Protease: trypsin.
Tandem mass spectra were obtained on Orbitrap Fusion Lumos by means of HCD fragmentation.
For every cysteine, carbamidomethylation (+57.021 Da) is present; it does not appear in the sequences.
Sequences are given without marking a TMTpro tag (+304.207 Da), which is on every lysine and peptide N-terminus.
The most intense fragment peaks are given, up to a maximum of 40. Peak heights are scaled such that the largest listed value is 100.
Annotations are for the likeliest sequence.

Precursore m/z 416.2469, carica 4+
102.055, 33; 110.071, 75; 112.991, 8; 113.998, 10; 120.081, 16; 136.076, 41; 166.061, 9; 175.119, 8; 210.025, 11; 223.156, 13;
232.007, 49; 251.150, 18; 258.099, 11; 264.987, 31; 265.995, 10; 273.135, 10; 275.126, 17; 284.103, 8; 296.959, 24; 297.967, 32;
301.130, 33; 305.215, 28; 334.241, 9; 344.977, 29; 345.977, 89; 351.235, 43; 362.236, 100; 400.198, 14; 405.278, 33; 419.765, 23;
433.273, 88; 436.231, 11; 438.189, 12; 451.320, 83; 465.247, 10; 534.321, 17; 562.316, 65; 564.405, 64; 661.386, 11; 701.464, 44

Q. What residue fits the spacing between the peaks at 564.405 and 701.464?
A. The residue mass of histidine (H) is 137.059, which matches the gap of 137.059.

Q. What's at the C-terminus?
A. Lysine (K).

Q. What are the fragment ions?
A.
y1	451.320
y2	564.405
y3	701.464
y3^2	351.235
y4^2	419.765
b1	362.236
b2	433.273
b3	562.316
b4	661.386
a1	334.241
a2	405.278
a3	534.321
HL-CO internal	223.156
HL internal	251.150
YH-CO internal	273.135
HH internal	275.126
YH internal	301.130
VYH internal	400.198
YHH internal	438.189
immonium E	102.055
immonium H	110.071
immonium Y	136.076
cleaved tag	305.215

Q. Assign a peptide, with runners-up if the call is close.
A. GAEVYHHLK
Match probability: 0.99

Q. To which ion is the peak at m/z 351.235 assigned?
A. That peak, m/z 351.235, is y3^2: the last 3 residues (HLK), charge 2+.

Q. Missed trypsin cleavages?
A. Missed sites: 0.